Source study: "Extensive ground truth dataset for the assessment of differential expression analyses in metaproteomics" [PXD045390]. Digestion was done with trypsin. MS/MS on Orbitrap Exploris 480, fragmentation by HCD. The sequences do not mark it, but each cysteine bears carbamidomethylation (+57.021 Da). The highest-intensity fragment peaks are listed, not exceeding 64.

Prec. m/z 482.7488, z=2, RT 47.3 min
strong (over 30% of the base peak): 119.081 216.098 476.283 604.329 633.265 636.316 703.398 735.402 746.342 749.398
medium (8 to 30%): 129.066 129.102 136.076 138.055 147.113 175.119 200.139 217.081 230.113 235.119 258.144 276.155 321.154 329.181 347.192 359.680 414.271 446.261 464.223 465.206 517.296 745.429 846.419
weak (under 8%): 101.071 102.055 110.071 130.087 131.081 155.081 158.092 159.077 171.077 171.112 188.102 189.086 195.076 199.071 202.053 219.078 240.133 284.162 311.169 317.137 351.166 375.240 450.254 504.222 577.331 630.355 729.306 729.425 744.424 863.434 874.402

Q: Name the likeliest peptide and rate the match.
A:
1) TNLCTSIR: 99%

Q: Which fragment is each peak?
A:
m/z 636.316: y5
m/z 749.398: y6
m/z 216.098: b2
m/z 476.283: y4
m/z 175.119: y1
m/z 329.181: b3
m/z 846.419: y7-NH3
m/z 375.240: y3
m/z 863.434: y7
m/z 188.102: a2
m/z 199.071: b2-NH3
m/z 311.169: b3-H2O
m/z 158.092: y1-NH3
Likely co-fragmented peptide: M[+15.9949]NKNELVSAVAEK, 3+, precursor 483.58. Ions: y1 147.113, y2 276.155, y3 347.192, y4 446.261, b4 504.222, y5 517.296, y6 604.329, b5 633.265, y7 703.398